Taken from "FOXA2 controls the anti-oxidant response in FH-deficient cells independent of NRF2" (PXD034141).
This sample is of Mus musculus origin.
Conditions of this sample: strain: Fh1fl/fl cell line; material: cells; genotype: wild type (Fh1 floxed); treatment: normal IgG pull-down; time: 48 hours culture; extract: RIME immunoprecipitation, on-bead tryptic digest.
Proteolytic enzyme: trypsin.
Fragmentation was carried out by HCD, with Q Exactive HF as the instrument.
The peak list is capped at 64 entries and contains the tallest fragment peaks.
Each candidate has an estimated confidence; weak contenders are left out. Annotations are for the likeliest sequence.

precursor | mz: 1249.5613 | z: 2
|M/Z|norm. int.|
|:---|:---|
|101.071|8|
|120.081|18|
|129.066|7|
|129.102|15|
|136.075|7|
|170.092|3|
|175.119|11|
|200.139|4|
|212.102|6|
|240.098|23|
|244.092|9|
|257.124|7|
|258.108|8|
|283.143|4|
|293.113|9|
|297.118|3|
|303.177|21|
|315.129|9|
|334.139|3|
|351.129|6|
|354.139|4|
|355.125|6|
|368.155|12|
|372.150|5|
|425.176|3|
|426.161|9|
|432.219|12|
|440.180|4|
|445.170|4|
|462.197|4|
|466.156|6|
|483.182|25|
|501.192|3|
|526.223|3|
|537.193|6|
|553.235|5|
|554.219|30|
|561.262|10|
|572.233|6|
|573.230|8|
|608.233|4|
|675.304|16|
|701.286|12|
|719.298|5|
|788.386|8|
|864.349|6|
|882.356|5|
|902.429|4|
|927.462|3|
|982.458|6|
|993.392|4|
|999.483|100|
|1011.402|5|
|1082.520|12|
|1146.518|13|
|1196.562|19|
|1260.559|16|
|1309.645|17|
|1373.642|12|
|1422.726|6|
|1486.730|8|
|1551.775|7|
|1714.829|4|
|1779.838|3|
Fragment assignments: y8+ (999.483), b5-H2O+ (554.219), b4-H2O+ (483.182), b2-H2O+ (240.098), y2+ (303.177), y10-CH4SO+ (1196.562), F immonium (120.081), y11-CH4SO+ (1309.645), y10+ (1260.559), y5+ (675.304), y9+ (1146.518), y9-CH4SO+ (1082.520), b6-H2O+ (701.286), b3-H2O+ (368.155), y11+ (1373.642), y3+ (432.219), y1+ (175.119), y4+ (561.262), int(QN(deam)A) (315.129), int(QN(deam)) (244.092), int(YE) (293.113), y6+ (788.386), b2+ (258.108), y12+ (1486.730), Q immonium (101.071), Y immonium (136.075), int(QQ) (257.124), y13-CH4SO+ (1551.775), y12-CH4SO+ (1422.726), b7-H2O+ (864.349), int(PN) (212.102), b5+ (572.233), y8-NH3+ (982.458), b7+ (882.356), int(QQN(deam)) (372.150), b6+ (719.298), b8+ (1011.402), y14-CH4SO+ (1714.829), y7+ (902.429), int(FYE) (440.180), int(QN(deam)AF) (462.197), b8-H2O+ (993.392), b4+ (501.192), int(N(deam)AF) (334.139)
Potential peptides:
#1 EQQN(deam)AFYEILNM(ox)PNLNEEQR as its M+1 isotope - 90%
Mods: deamidation on N4 and oxidation on M12 | Chemical formula: C106H161N29O39S | Intensity explained: 83% | Organism: Staphylococcus aureus | Neutral mass: 2497.108 Da (M+1 peak)